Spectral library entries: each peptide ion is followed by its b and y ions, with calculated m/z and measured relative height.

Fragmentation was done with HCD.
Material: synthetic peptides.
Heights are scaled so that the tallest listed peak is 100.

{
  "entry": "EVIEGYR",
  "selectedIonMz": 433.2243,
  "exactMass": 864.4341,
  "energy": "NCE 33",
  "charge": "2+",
  "peaks": {"175.119": [38, "y1"],"229.118": [14, "b2"],"319.169": [2, "y5^2"],"338.182": [4, "y2"],"342.202": [1, "b3"],"395.204": [80, "y3"],"524.246": [100, "y4"],"637.330": [79, "y5"],"736.399": [4, "y6"]}
}

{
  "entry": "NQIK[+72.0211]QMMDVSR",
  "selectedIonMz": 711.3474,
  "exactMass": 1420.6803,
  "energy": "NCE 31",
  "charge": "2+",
  "peaks": {"175.119": [95, "y1"],"243.109": [100, "b2"],"262.151": [18, "y2"],"356.193": [45, "b3"],"361.219": [25, "y3"],"473.728": [1, "b7^2"],"476.246": [31, "y4"],"533.755": [4, "y8^2"],"556.309": [18, "b4"],"590.297": [12, "y9^2"],"607.287": [25, "y5"],"654.326": [5, "y10^2"],"684.367": [7, "b5"],"738.327": [32, "y6"],"866.386": [29, "y7"],"1066.502": [58, "y8"],"1160.544": [3, "b9"],"1179.586": [39, "y9"],"1247.576": [1, "b10"]}
}

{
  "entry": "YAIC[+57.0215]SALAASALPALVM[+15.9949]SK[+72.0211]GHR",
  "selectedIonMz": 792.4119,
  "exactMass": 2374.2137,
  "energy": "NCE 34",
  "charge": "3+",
  "peaks": {"175.119": [17, "y1"],"235.108": [40, "b2"],"312.178": [1, "y2"],"348.192": [7, "b3"],"369.199": [1, "y3"],"508.271": [3, "y8^2"],"569.315": [4, "y4"],"592.316": [31, "y10^2"],"648.858": [5, "y11^2"],"656.347": [8, "y5"],"684.377": [2, "y12^2"],"727.893": [2, "y13^2"],"763.411": [3, "y14^2"],"798.930": [3, "y15^2"],"803.383": [11, "y6"],"855.472": [1, "y16^2"],"902.451": [11, "y7"],"1015.535": [8, "y8"],"1086.572": [6, "y9"],"1183.625": [100, "y10"],"1296.709": [9, "y11"],"1367.746": [5, "y12"],"1454.778": [6, "y13"],"1525.816": [6, "y14"],"1596.853": [3, "y15"]}
}

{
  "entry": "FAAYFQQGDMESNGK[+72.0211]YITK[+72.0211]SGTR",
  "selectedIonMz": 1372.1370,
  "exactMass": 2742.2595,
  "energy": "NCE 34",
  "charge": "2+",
  "peaks": {"175.119": [14, "y1"],"219.113": [36, "b2"],"290.150": [48, "b3"],"333.188": [16, "y3"],"420.220": [37, "y4"],"453.213": [14, "b4"],"620.336": [30, "y5"],"721.384": [67, "y6"],"834.468": [41, "y7"],"856.399": [7, "b7"],"997.531": [33, "y8"],"1197.647": [17, "y9"],"1254.669": [100, "y10"]}
}

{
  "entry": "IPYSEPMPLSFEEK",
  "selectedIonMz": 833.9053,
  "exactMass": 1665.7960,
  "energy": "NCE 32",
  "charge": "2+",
  "peaks": {"147.113": [58, "y1"],"211.144": [79, "b2"],"276.155": [41, "y2"],"374.207": [31, "b3"],"405.198": [18, "y3"],"461.239": [16, "b4"],"490.742": [1, "y8^2"],"539.268": [11, "y9^2"],"552.266": [27, "y4"],"590.282": [37, "b5"],"603.789": [5, "y10^2"],"639.298": [31, "y5"],"752.383": [1, "y6"],"777.363": [2, "y13^2"],"818.375": [3, "b7"],"849.435": [90, "y7"],"915.428": [9, "b8"],"980.476": [4, "y8"],"1028.512": [7, "b9"],"1077.529": [100, "y9"],"1206.571": [5, "y10"],"1293.603": [38, "y11"],"1391.655": [1, "b12"],"1456.667": [7, "y12"],"1553.719": [3, "y13"]}
}

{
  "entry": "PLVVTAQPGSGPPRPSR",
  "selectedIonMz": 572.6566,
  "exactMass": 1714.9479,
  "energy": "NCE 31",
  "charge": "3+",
  "peaks": {"175.119": [25, "y1"],"211.144": [59, "b2"],"310.213": [42, "b3"],"355.209": [1, "y6^2"],"359.204": [4, "y3"],"383.720": [2, "y7^2"],"409.281": [6, "b4"],"427.236": [7, "y8^2"],"504.273": [33, "y10^2"],"515.305": [3, "y4"],"568.302": [6, "y11^2"],"581.366": [1, "b6"],"603.821": [27, "y12^2"],"654.344": [76, "y13^2"],"703.879": [91, "y14^2"],"709.410": [1, "y6"],"753.413": [100, "y15^2"],"766.432": [1, "y7"],"809.955": [19, "y16^2"],"853.464": [2, "y8"],"863.499": [1, "b9"],"1007.538": [4, "y10"],"1007.552": [4, "b11"],"1206.634": [1, "y12"]}
}

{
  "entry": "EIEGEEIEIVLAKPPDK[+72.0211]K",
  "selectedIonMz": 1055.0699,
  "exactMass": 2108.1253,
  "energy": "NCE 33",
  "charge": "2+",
  "peaks": {"147.113": [9, "y1"],"243.134": [19, "b2"],"347.229": [14, "y2"],"558.241": [10, "b5"],"656.361": [100, "y5"],"687.283": [13, "b6"],"784.456": [13, "y6"],"800.367": [12, "b7"],"855.493": [17, "y7"],"968.578": [13, "y8"],"1067.646": [8, "y9"]}
}

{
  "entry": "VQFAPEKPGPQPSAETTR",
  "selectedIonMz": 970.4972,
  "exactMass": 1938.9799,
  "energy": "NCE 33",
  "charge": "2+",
  "peaks": {"175.119": [8, "y1"],"228.134": [35, "b2"],"375.203": [25, "b3"],"377.214": [6, "y3"],"446.240": [7, "b4"],"570.786": [6, "y11^2"],"634.833": [8, "y12^2"],"747.881": [27, "y14^2"],"761.379": [13, "y7"],"783.400": [9, "y15^2"],"856.934": [8, "y16^2"],"920.963": [3, "y17^2"],"986.490": [7, "y9"],"1043.512": [6, "y10"],"1140.564": [100, "y11"],"1268.659": [8, "y12"],"1397.702": [5, "y13"],"1494.755": [39, "y14"],"1565.792": [3, "y15"],"1712.860": [5, "y16"]}
}

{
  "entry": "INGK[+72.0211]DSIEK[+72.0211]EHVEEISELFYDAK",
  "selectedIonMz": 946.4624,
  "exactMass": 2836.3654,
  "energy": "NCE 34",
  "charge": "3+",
  "peaks": {"147.113": [59, "y1"],"218.150": [100, "y2"],"228.134": [53, "b2"],"285.156": [36, "b3"],"333.177": [52, "y3"],"496.240": [50, "y4"],"600.299": [11, "b5"],"643.309": [53, "y5"],"756.393": [29, "y6"],"790.386": [14, "y13^2"],"885.435": [10, "y7"],"954.965": [21, "y15^2"],"972.467": [48, "y8"],"1019.486": [51, "y16^2"],"1076.028": [15, "y17^2"],"1085.551": [29, "y9"],"1119.544": [40, "y18^2"],"1177.058": [57, "y19^2"],"1214.594": [21, "y10"],"1277.116": [8, "y20^2"],"1305.626": [27, "y21^2"],"1343.637": [63, "y11"],"1362.648": [15, "y22^2"],"1395.675": [13, "b11"],"1442.705": [35, "y12"],"1494.743": [25, "b12"],"1579.764": [23, "y13"],"1708.807": [10, "y14"]}
}

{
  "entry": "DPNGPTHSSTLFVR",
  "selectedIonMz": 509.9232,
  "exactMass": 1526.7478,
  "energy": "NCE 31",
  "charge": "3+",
  "peaks": {"175.119": [62, "y1"],"211.132": [17, "y3^2"],"213.087": [40, "b2"],"267.674": [8, "y4^2"],"274.187": [16, "y2"],"327.130": [14, "b3"],"360.159": [3, "b7^2"],"384.151": [10, "b4"],"403.675": [1, "b8^2"],"421.256": [76, "y3"],"473.759": [38, "y8^2"],"524.283": [15, "y9^2"],"534.340": [38, "y4"],"554.257": [3, "b11^2"],"572.809": [20, "y10^2"],"582.252": [2, "b6"],"601.320": [92, "y11^2"],"635.388": [36, "y5"],"658.341": [49, "y12^2"],"677.325": [1, "b13^2"],"719.311": [3, "b7"],"722.420": [47, "y6"],"809.452": [100, "y7"],"893.375": [1, "b9"],"946.510": [20, "y8"],"994.422": [3, "b10"],"1047.558": [16, "y9"],"1107.506": [5, "b11"],"1144.611": [2, "y10"]}
}

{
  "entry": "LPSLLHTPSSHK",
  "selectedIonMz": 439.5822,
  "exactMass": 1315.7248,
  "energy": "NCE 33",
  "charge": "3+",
  "peaks": {"147.113": [60, "y1"],"211.144": [7, "b2"],"278.148": [13, "y5^2"],"284.172": [18, "y2"],"298.176": [47, "b3"],"371.204": [12, "y3"],"397.201": [16, "y7^2"],"411.260": [17, "b4"],"458.236": [22, "y4"],"553.801": [27, "y10^2"],"555.289": [100, "y5"],"602.328": [19, "y11^2"],"656.336": [41, "y6"],"793.395": [41, "y7"],"906.479": [12, "y8"]}
}

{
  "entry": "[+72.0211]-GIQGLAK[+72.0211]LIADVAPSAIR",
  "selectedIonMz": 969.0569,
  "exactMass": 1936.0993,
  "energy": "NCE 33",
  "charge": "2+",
  "peaks": {"175.119": [16, "y1"],"243.134": [15, "b2"],"288.203": [4, "y2"],"359.240": [3, "y3"],"371.193": [19, "b3"],"428.214": [100, "b4"],"446.272": [1, "y4"],"541.298": [64, "b5"],"543.325": [73, "y5"],"612.335": [56, "b6"],"614.362": [35, "y6"],"713.430": [33, "y7"],"812.451": [26, "b7"],"828.457": [29, "y8"],"899.495": [41, "y9"],"925.535": [7, "b8"],"1012.579": [41, "y10"],"1038.619": [2, "b9"],"1125.663": [31, "y11"],"1325.779": [22, "y12"],"1396.816": [26, "y13"],"1509.900": [2, "y14"],"1566.921": [6, "y15"]}
}

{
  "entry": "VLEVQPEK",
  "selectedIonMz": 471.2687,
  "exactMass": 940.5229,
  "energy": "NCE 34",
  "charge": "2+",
  "peaks": {"147.113": [58, "y1"],"213.160": [23, "b2"],"276.155": [5, "y2"],"342.202": [9, "b3"],"373.208": [100, "y3"],"501.267": [6, "y4"],"600.335": [20, "y5"],"729.378": [59, "y6"],"842.462": [24, "y7"]}
}

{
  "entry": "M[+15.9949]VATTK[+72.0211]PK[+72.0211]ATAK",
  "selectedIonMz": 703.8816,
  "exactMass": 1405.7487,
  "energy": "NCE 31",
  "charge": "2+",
  "peaks": {"147.113": [10, "y1"],"218.150": [7, "y2"],"247.111": [59, "b2"],"318.148": [82, "b3"],"319.198": [17, "y3"],"390.235": [6, "y4"],"419.196": [3, "b4"],"520.244": [1, "b5"],"590.351": [1, "y5"],"595.310": [1, "b10^2"],"687.404": [100, "y6"],"720.360": [9, "b6"],"887.520": [3, "y7"],"988.567": [5, "y8"],"1089.615": [7, "y9"],"1160.652": [13, "y10"],"1259.721": [4, "y11"]}
}